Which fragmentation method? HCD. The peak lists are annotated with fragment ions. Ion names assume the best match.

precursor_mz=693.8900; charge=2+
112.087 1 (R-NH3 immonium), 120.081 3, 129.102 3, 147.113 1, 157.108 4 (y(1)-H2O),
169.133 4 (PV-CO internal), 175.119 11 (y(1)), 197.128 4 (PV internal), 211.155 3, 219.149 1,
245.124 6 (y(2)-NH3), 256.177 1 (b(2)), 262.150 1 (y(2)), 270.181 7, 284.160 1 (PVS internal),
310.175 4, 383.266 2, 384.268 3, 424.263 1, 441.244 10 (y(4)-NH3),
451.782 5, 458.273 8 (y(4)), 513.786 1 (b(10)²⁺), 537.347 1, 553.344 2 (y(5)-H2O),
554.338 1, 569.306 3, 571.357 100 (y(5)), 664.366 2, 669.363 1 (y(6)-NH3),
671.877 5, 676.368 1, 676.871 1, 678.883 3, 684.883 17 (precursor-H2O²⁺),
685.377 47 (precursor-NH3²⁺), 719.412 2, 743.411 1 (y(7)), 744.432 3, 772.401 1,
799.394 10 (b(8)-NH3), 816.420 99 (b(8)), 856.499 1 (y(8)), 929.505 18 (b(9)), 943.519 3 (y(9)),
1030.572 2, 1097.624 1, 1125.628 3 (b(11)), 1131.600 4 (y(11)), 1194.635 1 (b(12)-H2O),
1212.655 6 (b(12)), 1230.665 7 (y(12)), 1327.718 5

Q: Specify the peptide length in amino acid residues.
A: Residues: 13.

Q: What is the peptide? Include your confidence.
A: RVTSSLGDIPVSR
Est. probability: 99%
Alternative assignments: none

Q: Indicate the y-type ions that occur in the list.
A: y1, y2, y4, y5, y7, y8, y9, y11 and y12.

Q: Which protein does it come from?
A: ADP-ribosylation factor-binding protein GGA2 (GGA2, Q9UJY4), residues 323 to 335.

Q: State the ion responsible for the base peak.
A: It is y(5) at m/z 571.357: the last 5 residues (IPVSR), charge 1+.